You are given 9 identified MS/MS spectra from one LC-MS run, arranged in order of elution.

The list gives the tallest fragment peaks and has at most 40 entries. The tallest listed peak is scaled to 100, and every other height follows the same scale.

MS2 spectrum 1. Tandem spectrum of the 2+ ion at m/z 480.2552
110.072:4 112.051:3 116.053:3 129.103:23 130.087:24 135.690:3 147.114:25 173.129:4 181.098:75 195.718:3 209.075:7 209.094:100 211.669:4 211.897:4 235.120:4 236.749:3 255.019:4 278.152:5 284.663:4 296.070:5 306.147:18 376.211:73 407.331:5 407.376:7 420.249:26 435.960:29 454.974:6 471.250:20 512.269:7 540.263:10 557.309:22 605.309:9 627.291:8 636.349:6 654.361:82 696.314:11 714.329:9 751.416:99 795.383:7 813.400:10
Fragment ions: 147.114 y(1)+, 420.249 y(4)+, 557.309 y(5)+, 654.361 y(6)+, 751.416 y(7)+, 376.211 y(7)++, 209.094 b(2)+, 306.147 b(3)+, 540.263 b(5)+, 627.291 b(6)+, 714.329 b(7)+, 813.400 b(8)+, 129.103 y(1)-H2O+, 130.087 y(1)-NH3+, 636.349 y(6)-H2O+, 696.314 b(7)-H2O+, 795.383 b(8)-H2O+, 181.098 a(2)+, 278.152 a(3)+, 512.269 a(5)+, 471.250 parent-H2O++, 235.120 internal PH, 605.309 internal PPHSSV, 110.072 imm(H)
Peptide matches:
- [Gln->pyro-Glu]-QPPPHSSVK: secure
Formula: C43H66N12O13
Precursor mass error: +9.0 ppm
Matched intensity: 88%

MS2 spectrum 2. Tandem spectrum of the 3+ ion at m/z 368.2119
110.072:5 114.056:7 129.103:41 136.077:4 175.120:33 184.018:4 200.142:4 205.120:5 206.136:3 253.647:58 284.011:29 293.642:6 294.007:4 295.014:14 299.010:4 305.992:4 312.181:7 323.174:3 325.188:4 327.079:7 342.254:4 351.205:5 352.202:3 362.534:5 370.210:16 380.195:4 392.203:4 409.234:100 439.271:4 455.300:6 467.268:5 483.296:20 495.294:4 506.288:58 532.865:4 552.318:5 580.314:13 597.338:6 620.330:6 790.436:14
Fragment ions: 175.120 y(1)+, 312.181 y(2)+, 409.234 y(3)+, 205.120 y(3)++, 506.288 y(4)+, 253.647 y(4)++, 620.330 y(5)+, 790.436 y(7)+, 392.203 y(3)-NH3+, 580.314 b(5)-NH3+, 129.103 a(1)+, 362.534 parent-NH3+++, 325.188 internal LNP, 110.072 imm(H)
Peptide matches:
- [Carbamyl]-LRGLNPPHR: probable
Formula: C47H79N19O12
Precursor mass error: -1.5 ppm
Matched intensity: 66%

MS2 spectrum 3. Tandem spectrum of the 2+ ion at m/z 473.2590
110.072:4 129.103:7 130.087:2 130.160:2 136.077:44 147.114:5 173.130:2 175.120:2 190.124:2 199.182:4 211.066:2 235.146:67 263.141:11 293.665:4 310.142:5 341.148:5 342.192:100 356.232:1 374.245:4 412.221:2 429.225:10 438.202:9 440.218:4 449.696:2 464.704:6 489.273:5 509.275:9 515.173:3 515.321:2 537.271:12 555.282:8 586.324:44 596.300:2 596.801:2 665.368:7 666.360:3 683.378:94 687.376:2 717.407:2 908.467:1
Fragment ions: 147.114 y(1)+, 374.245 y(3)+, 489.273 y(4)+, 586.324 y(5)+, 293.665 y(5)++, 683.378 y(6)+, 342.192 y(6)++, 263.141 b(2)+, 129.103 y(1)-H2O+, 130.087 y(1)-NH3+, 356.232 y(3)-H2O+, 665.368 y(6)-H2O+, 235.146 a(2)+, 310.142 internal PPD, 341.148 internal PDQ, 438.202 internal PPDQ, 440.218 internal PDQV, 537.271 internal PPDQV, 136.077 imm(Y)
Peptide matches:
- YVPPDQVK: secure
Formula: C44H68N10O13
Precursor mass error: +7.1 ppm
Matched intensity: 86%

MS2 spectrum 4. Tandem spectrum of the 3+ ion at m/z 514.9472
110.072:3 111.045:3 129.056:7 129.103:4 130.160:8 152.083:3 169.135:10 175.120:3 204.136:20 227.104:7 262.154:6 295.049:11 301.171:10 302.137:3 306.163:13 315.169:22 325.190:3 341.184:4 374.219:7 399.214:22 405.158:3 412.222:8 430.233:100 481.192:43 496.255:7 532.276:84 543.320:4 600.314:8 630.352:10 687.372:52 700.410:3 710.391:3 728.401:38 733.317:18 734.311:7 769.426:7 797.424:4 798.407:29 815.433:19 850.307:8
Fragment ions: 204.136 y(2)+, 430.233 y(4)+, 543.320 y(5)+, 630.352 y(6)+, 687.372 y(7)+, 815.433 y(8)+, 532.276 b(6)+, 315.169 b(7)++, 728.401 b(8)+, 129.103 y(1)-H2O+, 412.222 y(4)-H2O+, 797.424 y(8)-H2O+, 798.407 y(8)-NH3+, 399.214 y(8)-H2O++, 306.163 b(7)-H2O++, 710.391 b(8)-H2O+, 227.104 internal PE, 325.190 internal PVQ
Peptide matches:
- KGSASTPVQGSIPEGK: secure
Formula: C65H111N19O24
Precursor mass error: +9.6 ppm
Matched intensity: 71%

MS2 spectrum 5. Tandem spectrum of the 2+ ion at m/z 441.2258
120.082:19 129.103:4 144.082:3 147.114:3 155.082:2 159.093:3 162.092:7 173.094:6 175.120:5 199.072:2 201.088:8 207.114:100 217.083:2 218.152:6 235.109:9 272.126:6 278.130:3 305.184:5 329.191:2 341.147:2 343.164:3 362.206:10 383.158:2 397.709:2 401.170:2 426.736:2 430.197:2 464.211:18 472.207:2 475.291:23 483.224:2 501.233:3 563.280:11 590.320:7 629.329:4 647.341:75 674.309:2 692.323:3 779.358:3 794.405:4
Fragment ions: 147.114 y(1)+, 218.152 y(2)+, 305.184 y(3)+, 362.206 y(4)+, 475.291 y(5)+, 590.320 y(6)+, 647.341 y(7)+, 794.405 y(8)+, 397.709 y(8)++, 235.109 b(2)+, 129.103 y(1)-H2O+, 173.094 y(4)-NH3++, 629.329 y(7)-H2O+, 207.114 a(2)+, 343.164 internal GDLG, 120.082 imm(F)
Peptide matches:
- SFGDLGSAK: secure
Formula: C38H60N10O14
Precursor mass error: +9.1 ppm
Matched intensity: 74%

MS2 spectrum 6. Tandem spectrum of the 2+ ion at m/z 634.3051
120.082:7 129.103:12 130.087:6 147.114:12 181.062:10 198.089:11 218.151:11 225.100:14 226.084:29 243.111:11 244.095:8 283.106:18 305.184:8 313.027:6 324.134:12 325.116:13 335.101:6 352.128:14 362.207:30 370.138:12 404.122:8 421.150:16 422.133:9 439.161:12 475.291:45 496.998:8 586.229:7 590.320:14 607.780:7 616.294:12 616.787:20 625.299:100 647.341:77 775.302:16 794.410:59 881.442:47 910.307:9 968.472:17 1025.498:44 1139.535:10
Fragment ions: 147.114 y(1)+, 218.151 y(2)+, 305.184 y(3)+, 362.207 y(4)+, 475.291 y(5)+, 590.320 y(6)+, 647.341 y(7)+, 794.410 y(8)+, 881.442 y(9)+, 968.472 y(10)+, 1025.498 y(11)+, 1139.535 y(12)+, 243.111 b(2)+, 129.103 y(1)-H2O+, 130.087 y(1)-NH3+, 225.100 b(2)-H2O+, 226.084 b(2)-NH3+, 283.106 b(3)-NH3+, 370.138 b(4)-NH3+, 775.302 b(8)-H2O+, 625.299 parent-H2O++, 120.082 imm(F)
Peptide matches:
- QNGSSFGDLGSAK: secure
Formula: C52H82N16O21
Precursor mass error: +9.1 ppm
Matched intensity: 76%

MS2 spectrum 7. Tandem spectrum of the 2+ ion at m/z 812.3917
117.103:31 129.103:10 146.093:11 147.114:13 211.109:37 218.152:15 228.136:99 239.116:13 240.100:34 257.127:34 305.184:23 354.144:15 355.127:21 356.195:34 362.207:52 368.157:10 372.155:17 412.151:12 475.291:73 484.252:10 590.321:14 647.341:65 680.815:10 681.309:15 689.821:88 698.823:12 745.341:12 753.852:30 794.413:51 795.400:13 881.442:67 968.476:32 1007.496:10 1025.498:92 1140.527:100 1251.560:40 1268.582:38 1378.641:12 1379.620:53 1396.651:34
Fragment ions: 147.114 y(1)+, 218.152 y(2)+, 305.184 y(3)+, 362.207 y(4)+, 475.291 y(5)+, 590.321 y(6)+, 647.341 y(7)+, 794.413 y(8)+, 881.442 y(9)+, 968.476 y(10)+, 1025.498 y(11)+, 1140.527 y(12)+, 1268.582 y(13)+, 1396.651 y(14)+, 698.823 y(14)++, 228.136 b(2)+, 356.195 b(3)+, 484.252 b(4)+, 129.103 y(1)-H2O+, 1007.496 y(11)-H2O+, 1251.560 y(13)-NH3+, 1378.641 y(14)-H2O+, 1379.620 y(14)-NH3+, 689.821 y(14)-H2O++, 753.852 y(15)-H2O++, 211.109 b(2)-NH3+, 257.127 internal QQ, 372.155 internal QQN[Deamidated]
Peptide matches:
- VQQQN[Deamidated]GSSFGDLGSAK: secure
Formula: C67H106N20O27
Precursor mass error: +9.4 ppm
Matched intensity: 85%

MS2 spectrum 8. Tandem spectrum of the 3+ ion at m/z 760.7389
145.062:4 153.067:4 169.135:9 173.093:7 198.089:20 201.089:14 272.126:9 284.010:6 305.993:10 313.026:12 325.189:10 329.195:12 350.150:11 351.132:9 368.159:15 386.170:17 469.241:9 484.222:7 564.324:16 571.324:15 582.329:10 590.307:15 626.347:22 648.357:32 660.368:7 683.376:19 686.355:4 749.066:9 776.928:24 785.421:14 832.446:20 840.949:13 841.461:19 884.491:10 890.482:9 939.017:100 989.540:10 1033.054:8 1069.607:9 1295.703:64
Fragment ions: 1295.703 y(12)+, 648.357 y(12)++, 776.928 y(15)++, 840.949 y(16)++, 890.482 y(17)++, 939.017 y(18)++, 989.540 y(19)++, 1033.054 y(20)++, 145.062 b(2)+, 832.446 y(16)-NH3++
Peptide matches:
- GSASTPVQGSIPEGKPLRTLLGD: probable
Formula: C98H166N28O34
Precursor mass error: -7.6 ppm
Matched intensity: 45%

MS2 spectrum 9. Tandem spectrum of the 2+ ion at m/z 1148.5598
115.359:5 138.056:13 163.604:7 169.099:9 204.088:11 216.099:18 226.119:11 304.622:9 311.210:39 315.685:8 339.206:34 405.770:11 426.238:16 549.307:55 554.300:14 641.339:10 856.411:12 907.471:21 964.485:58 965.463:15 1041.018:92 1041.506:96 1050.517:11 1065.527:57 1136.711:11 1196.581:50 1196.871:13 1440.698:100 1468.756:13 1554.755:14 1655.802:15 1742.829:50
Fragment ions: 549.307 y(5)+, 907.471 y(9)+, 964.485 y(10)+, 1065.527 y(11)+, 1196.581 y(12)+, 1440.698 y(14)+, 1554.755 y(15)+, 1655.802 y(16)+, 1742.829 y(17)+, 1041.018 y(21)++, 216.099 b(2)+, 554.300 b(6)+, 641.339 b(7)+, 856.411 b(9)+, 169.099 internal PA, 226.119 internal QP, 339.206 internal PAGI, 426.238 internal PAGIS
Peptide matches:
- SQPAGISTNPFMTGPSSSPFASK: probable
Formula: C100H154N26O34S
Precursor mass error: +9.1 ppm
Matched intensity: 71%

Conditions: Sample origin: Homo sapiens. Fragment ions were generated by HCD.